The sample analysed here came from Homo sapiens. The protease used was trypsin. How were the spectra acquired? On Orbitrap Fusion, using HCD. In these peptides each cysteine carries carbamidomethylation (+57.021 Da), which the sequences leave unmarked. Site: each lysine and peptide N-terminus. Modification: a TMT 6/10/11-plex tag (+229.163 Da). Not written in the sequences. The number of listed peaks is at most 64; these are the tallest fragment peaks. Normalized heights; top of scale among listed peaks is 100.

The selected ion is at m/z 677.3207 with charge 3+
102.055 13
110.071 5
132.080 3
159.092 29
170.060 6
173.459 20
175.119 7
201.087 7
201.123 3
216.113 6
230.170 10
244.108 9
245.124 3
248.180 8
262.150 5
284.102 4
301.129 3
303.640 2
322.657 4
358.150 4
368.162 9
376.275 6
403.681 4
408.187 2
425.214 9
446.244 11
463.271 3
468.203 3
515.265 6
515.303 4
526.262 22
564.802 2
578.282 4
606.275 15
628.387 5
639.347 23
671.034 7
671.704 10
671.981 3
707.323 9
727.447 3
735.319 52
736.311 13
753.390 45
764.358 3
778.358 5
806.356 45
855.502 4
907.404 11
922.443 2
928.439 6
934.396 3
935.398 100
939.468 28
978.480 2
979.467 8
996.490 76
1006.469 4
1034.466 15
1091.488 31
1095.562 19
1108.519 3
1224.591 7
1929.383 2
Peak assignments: 102.06 -> Imm-E, 159.09 -> Imm-W, 175.12 -> y1+, 201.09 -> int EA, 216.11 -> int GW-CO, 230.17 -> tag ion, 244.11 -> int GW, 245.12 -> y2-NH3+, 262.15 -> y2+, 301.13 -> int WN, 358.15 -> int GWN, 408.19 -> y3-NH3+, 425.21 -> y3+, 446.24 -> b2+, 515.27 -> int WNLT, 526.26 -> y4+, 578.28 -> a3+, 606.28 -> b3+, 639.35 -> y5+, 707.32 -> a4+, 735.32 -> b4+, 753.39 -> y6+, 778.36 -> a5+, 806.36 -> b5+, 907.40 -> a6+, 922.44 -> y7-NH3+, 935.40 -> b6+, 939.47 -> y7+, 978.48 -> y8-H2O+, 979.47 -> y8-NH3+, 996.49 -> y8+, 1006.47 -> a7+, 1034.47 -> b7+, 1091.49 -> b8+, 1095.56 -> y9+, 1224.59 -> y10+
Candidates, best first:
1. SECEAEVGWNLTYSR	very strong, 99%
Calculated mass: 2028.9414 Da
Precursor error: -0.6 ppm
Bond coverage: 13 of 14
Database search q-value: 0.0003
Neutral mass: 2028.940 Da